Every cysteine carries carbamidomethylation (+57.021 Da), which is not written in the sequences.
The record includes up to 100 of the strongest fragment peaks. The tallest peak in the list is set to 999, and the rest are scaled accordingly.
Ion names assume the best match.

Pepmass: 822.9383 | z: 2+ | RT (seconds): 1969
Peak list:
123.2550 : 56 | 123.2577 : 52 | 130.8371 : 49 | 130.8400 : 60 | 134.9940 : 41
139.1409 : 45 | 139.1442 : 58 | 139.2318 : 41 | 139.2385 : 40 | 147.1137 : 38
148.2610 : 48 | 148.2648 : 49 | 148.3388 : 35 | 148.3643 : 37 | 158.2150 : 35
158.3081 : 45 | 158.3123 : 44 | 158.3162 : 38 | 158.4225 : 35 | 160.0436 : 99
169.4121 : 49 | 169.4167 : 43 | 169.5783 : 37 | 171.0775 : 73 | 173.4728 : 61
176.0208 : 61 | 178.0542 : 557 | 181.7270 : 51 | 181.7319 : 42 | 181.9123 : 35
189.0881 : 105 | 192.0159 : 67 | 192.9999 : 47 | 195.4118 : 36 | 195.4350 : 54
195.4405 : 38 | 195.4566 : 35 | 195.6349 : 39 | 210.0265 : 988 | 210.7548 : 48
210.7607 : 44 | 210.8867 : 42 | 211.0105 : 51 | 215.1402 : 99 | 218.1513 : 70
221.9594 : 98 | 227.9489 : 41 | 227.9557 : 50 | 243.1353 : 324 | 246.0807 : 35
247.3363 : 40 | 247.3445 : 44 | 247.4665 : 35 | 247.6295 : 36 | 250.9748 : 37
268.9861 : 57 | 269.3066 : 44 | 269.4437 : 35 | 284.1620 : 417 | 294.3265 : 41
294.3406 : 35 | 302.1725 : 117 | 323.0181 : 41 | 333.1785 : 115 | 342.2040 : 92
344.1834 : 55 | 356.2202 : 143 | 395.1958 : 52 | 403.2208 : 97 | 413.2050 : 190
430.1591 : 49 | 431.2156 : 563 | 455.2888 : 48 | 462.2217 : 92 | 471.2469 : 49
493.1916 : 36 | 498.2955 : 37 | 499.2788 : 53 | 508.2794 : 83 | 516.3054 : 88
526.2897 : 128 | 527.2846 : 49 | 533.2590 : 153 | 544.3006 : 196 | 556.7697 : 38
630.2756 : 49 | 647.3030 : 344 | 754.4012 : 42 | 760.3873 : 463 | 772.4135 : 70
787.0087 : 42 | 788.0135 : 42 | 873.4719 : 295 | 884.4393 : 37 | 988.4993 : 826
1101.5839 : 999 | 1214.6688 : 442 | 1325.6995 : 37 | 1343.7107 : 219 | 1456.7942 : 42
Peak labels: 147.1137 (y1) | 218.1513 (y2) | 333.1785 (y3) | 462.2217 (y4) | 533.2590 (y5) | 647.3030 (y6) | 760.3873 (y7) | 873.4719 (y8) | 988.4993 (y9) | 1101.5839 (y10) | 1214.6688 (y11) | 1343.7107 (y12) | 1456.7942 (y13) | 189.0881 (b2) | 302.1725 (b3) | 431.2156 (b4) | 544.3006 (b5) | 772.4135 (b7) | 630.2756 (y6-NH3) | 1325.6995 (y12-H2O) | 171.0775 (b2-H2O) | 284.1620 (b3-H2O) | 413.2050 (b4-H2O) | 526.2897 (b5-H2O) | 754.4012 (b7-H2O) | 403.2208 (a4) | 516.3054 (a5) | 215.1402 (internal TL) | 243.1353 (internal LE) | 342.2040 (internal ILD) | 344.1834 (internal TLE) | 356.2202 (internal LEI) | 430.1591 (internal NAED) | 455.2888 (internal ILDI) | 471.2469 (internal EILD)
Interpretation: STLEILDIINAEDAK, probability 99%
Modifications: none
Formula: C71H121N17O27
Monoisotopic mass: 1643.8618 Da
Error: +0.2 ppm
Matched intensity: 61%
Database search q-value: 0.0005
Measured neutral mass: 1643.862 Da

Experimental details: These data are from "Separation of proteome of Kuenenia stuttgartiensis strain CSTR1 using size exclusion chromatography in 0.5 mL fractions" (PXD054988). Origin (species): Candidatus Kuenenia stuttgartensis. Sample conditions: run type: fraction series; strain: CSTR1; material: cell extract; extract: size exclusion fraction F17 (0.5 mL); fraction: F17. Enzymatic digestion was performed using trypsin. MS instrument: Orbitrap Fusion | fragmentation: HCD.